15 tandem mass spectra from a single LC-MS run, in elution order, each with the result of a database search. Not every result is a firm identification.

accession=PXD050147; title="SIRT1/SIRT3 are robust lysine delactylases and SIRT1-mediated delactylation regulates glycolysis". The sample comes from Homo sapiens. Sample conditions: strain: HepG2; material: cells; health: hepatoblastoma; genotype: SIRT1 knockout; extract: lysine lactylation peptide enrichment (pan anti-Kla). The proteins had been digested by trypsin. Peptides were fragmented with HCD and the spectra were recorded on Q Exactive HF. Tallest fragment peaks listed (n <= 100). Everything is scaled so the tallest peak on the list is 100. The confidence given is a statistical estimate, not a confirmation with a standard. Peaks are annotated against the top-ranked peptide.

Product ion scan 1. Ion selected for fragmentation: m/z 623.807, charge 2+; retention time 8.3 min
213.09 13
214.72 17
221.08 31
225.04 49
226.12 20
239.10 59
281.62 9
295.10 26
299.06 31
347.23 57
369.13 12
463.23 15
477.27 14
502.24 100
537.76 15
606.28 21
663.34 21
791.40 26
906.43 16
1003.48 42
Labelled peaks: 213.09 internal PD | 226.12 b3-H2O | 463.23 y5 | 502.24 y9(2+) | 537.76 y10(2+) | 663.34 y6 | 791.40 y7 | 906.43 y8 | 1003.48 y9
Call: ATAPDQK(+72.02)SSGGR - 0.85
Theoretical neutral mass: 1245.5949 Da
Intensity explained: 45%

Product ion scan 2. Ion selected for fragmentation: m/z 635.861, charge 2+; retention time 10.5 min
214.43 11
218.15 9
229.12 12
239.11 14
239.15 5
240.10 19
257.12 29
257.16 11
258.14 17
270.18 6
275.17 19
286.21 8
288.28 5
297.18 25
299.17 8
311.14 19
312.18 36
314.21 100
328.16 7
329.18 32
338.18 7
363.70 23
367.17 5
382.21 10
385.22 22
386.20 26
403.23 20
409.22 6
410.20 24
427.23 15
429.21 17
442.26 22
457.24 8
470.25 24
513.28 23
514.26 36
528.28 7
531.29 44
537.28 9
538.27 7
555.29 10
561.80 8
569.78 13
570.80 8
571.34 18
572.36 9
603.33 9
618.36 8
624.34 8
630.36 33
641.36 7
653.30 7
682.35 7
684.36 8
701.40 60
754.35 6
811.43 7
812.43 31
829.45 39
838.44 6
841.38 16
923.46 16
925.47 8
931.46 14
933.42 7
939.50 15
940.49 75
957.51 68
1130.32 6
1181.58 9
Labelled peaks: 257.12 internal QQ | 257.16 y2-H2O | 258.14 y2-NH3 | 275.17 y2 | 286.21 a2 | 297.18 b2-NH3 | 299.17 internal QAV | 312.18 b5-H2O(2+) | 314.21 b2 | 328.16 internal QQA | 329.18 internal K(+72.02)Q | 385.22 y3-H2O | 386.20 y3-NH3 | 403.23 y3 | 427.23 internal QQAV | 442.26 b3 | 457.24 internal K(+72.02)QQ | 513.28 y4-H2O | 514.26 y4-NH3 | 528.28 internal K(+72.02)QQA | 531.29 y4 | 570.80 y9-NH3(2+) | 624.34 b5-NH3 | 630.36 y5 | 641.36 b5 | 684.36 y6-NH3 | 701.40 y6 | 812.43 y7-NH3 | 829.45 y7 | 940.49 y8-NH3 | 957.51 y8
Call: LK(+72.02)QQAVQQQK - 0.75

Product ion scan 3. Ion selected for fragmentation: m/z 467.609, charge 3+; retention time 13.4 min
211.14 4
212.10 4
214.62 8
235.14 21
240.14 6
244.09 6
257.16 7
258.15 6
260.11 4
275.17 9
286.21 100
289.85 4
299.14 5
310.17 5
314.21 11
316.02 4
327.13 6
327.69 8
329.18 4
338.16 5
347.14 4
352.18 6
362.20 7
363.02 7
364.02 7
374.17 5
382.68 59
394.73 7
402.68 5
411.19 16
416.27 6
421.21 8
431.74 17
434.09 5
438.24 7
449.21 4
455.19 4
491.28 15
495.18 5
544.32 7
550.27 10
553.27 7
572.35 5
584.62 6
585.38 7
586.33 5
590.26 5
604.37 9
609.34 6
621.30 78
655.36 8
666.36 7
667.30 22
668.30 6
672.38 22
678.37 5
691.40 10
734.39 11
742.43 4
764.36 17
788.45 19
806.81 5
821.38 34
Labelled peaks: 240.14 b2-H2O | 258.15 b2 | 394.73 y7(2+) | 491.28 y4 | 572.35 y10(2+) | 604.37 y5 | 691.40 y6 | 788.45 y7
Call: KENIKPSLGSK(+72.02)K - 0.35

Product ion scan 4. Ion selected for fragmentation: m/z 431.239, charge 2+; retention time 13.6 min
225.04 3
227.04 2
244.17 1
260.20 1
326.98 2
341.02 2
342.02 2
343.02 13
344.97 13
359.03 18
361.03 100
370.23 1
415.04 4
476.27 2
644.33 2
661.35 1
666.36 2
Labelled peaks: 644.33 y5-NH3 | 661.35 y5
Call: SLQEK(+72.02)GK - 0.20; or SLQEKGK(+72.02) - 0.20

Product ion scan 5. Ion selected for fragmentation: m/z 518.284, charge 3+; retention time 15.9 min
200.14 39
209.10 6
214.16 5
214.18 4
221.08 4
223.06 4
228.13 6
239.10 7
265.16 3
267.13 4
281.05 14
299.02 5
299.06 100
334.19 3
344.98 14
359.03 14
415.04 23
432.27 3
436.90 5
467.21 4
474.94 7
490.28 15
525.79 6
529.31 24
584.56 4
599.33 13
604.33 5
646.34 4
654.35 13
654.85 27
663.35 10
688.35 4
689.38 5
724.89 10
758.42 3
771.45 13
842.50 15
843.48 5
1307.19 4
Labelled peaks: 200.14 a2 | 228.13 b2 | 265.16 y4(2+) | 432.27 y3 | 490.28 y8(2+) | 525.79 y9(2+) | 529.31 y4 | 599.33 y10(2+) | 654.85 y11-NH3(2+) | 663.35 y11(2+) | 771.45 y6 | 842.50 y7
Call: NIQFAHANKPK(+72.02)GR - 0.70

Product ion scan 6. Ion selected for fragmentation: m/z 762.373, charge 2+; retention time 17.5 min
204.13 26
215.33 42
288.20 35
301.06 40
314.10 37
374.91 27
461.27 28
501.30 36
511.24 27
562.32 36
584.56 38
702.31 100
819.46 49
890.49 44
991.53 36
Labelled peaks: 204.13 y2 | 314.10 b3-H2O | 461.27 y5 | 562.32 y6 | 819.46 y8 | 890.49 y9 | 991.53 y10
Call: DSEGSGTAGK(+72.02)TGSLGK - 0.40

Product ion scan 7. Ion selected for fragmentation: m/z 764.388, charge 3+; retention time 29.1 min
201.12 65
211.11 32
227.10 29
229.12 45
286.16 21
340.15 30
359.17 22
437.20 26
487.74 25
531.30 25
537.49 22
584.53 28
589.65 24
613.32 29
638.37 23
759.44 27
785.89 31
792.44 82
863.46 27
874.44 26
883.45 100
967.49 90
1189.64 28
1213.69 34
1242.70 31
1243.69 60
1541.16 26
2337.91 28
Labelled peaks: 201.12 a2 | 211.11 b2-H2O | 227.10 internal EP | 229.12 b2 | 340.15 b3-H2O | 437.20 b4-H2O | 638.37 y5 | 792.44 y7 | 863.46 y8 | 874.44 y18-H2O(2+) | 883.45 y18(2+) | 967.49 y20(2+) | 1189.64 y12
Call: EVEPAPVGGEHPSAAAPGPGK(+72.02)HK - 0.40

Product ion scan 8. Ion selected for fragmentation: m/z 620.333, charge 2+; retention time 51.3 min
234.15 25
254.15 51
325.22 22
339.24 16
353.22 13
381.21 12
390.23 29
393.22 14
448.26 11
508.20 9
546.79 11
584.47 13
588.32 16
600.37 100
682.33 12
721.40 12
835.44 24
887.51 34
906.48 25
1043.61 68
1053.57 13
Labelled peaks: 393.22 y3 | 721.40 y5 | 835.44 y6 | 906.48 y7 | 1053.57 y8
Call: VSFANQK(+72.02)AFR - 0.90
Theoretical neutral mass: 1238.6408 Da
Intensity explained: 17%

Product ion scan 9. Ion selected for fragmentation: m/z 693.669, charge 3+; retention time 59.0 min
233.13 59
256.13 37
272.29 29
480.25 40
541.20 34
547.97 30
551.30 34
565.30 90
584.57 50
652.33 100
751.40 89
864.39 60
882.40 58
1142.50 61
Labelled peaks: 256.13 internal SPA | 480.25 b4 | 551.30 b5 | 565.30 y5 | 652.33 y6 | 751.40 y7 | 864.39 b8-H2O | 882.40 b8 | 1142.50 b10
Call: HAK(+72.02)AAEDSPYWVSPAYSK - 0.40

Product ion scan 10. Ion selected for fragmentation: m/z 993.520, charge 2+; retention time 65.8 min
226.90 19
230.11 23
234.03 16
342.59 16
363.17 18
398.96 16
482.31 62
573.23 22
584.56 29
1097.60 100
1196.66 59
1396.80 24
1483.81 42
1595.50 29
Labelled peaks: 230.11 internal TQ | 482.31 y4 | 1097.60 y10 | 1196.66 y11 | 1396.80 y12 | 1483.81 y13
Call: GNTQTSK(+72.02)VSSLQAEPLPR picked at isotope +1 - 0.40

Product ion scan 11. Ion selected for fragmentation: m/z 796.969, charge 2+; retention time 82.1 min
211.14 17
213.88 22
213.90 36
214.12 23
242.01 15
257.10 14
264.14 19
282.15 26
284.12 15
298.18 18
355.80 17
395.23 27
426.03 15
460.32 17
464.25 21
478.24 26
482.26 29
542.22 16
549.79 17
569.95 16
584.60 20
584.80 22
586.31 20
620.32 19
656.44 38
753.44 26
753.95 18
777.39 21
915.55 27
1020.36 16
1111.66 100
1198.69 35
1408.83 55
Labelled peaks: 211.14 internal PL | 264.14 b3-H2O | 282.15 b3 | 298.18 internal PLS | 395.23 b4 | 460.32 y3 | 464.25 b5-H2O | 482.26 b5 | 656.44 y5 | 753.44 y14(2+) | 915.55 y8 | 1111.66 y10 | 1198.69 y11 | 1408.83 y13
Call: SPPLSPVGTTPVK(+72.02)LK - 0.80; or SPPLSPVGTTPVKLK(+72.02) - 0.05

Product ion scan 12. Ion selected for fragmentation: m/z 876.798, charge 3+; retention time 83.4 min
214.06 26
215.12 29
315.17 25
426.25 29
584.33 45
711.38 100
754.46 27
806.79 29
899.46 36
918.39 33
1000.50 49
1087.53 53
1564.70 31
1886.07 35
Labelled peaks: 315.17 internal NK(+72.02) | 426.25 y4 | 711.38 y7 | 899.46 y9 | 1000.50 y10 | 1087.53 y11
Call: EFNPTKPLLSVNK(+72.02)STSTPTSPGPR picked at isotope +1 - 0.35

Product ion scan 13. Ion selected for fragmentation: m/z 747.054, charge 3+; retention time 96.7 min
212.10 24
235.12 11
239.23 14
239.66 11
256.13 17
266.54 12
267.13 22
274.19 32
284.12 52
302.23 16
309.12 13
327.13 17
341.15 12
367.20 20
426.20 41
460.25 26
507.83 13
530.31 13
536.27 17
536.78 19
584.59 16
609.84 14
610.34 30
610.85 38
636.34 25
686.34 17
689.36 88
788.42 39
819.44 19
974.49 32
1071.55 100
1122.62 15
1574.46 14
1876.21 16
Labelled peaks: 212.10 b2 | 274.19 y2 | 284.12 internal PGE | 309.12 b3-H2O | 327.13 b3 | 426.20 b4 | 460.25 y4 | 536.27 y11(2+) | 536.78 y11(2+)+i | 636.34 b6 | 689.36 y7 | 788.42 y8 | 974.49 y10 | 1071.55 y11
Call: NPDVPLPSK(+72.02)FPGEVGTAGEVR picked at isotope +1 - 0.90
Theoretical neutral mass: 2237.1328 Da
Intensity explained: 61%

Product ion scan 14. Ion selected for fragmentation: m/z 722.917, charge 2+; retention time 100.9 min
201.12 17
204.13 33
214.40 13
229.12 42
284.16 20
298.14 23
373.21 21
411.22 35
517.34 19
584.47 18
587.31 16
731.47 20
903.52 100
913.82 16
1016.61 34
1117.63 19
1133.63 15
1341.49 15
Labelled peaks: 201.12 a2 | 204.13 y2 | 229.12 b2 | 411.22 b4-H2O | 517.34 y4 | 731.47 y6 | 903.52 y8 | 1016.61 y9
Call: LDVTLGDLTK(+72.02)IGK - 0.85
Theoretical neutral mass: 1443.8185 Da
Intensity explained: 63%

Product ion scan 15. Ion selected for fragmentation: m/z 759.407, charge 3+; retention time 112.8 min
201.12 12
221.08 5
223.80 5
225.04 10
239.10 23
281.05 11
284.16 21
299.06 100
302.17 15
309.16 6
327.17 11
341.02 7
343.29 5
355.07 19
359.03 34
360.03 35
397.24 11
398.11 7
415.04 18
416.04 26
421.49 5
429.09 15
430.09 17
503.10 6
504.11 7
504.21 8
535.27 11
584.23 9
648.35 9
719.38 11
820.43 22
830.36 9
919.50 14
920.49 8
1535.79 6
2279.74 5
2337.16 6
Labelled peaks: 201.12 b2 | 284.16 b3-H2O | 302.17 b3 | 309.16 internal PTQ-H2O | 327.17 internal PTQ | 397.24 b4-H2O | 504.21 internal PYQD | 535.27 y3 | 648.35 y4 | 719.38 y5 | 820.43 y6 | 919.50 y7 | 1535.79 y12
Call: TVTIPTQPYQDIVTALK(+72.02)C(+57.02)R - 0.40